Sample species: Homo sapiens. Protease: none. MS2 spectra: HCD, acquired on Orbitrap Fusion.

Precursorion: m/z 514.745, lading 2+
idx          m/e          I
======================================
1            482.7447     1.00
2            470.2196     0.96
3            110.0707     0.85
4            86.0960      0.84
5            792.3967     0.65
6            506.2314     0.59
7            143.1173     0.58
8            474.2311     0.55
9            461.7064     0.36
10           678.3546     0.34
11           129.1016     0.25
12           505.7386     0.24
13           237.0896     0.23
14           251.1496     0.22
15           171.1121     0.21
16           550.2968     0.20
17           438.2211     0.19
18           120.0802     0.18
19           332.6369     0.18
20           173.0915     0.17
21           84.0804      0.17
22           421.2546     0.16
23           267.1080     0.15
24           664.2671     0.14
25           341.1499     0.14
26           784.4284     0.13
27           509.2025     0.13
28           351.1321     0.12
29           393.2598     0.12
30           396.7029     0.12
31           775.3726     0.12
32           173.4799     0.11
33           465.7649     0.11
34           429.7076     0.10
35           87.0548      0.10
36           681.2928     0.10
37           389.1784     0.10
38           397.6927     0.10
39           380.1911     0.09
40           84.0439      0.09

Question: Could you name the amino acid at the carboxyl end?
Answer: Alanine, A.

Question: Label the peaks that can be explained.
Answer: y2+ 237.0896, y3+ 351.1321, b2+ 171.1121, b4+ 421.2546, b5+ 550.2968, b6+ 678.3546, b7+ 792.3967, b7++ 396.7029, b8++ 470.2196, y2-CH4SO+ 173.0915, y6-CH4SO+ 681.2928, b7-NH3+ 775.3726, b8-NH3++ 461.7064, a2+ 143.1173, a4+ 393.2598, parent-CH4SO++ 482.7447, parent-H2O++ 505.7386, parent-NH3++ 506.2314, internal LH 251.1496, internal HE 267.1080, internal LHE 380.1911, Imm-E-H2O 84.0439, Imm-L/I 86.0960, Imm-N 87.0548, Imm-H 110.0707

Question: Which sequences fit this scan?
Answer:
  GLLHEQNM[+15.9949]A	99%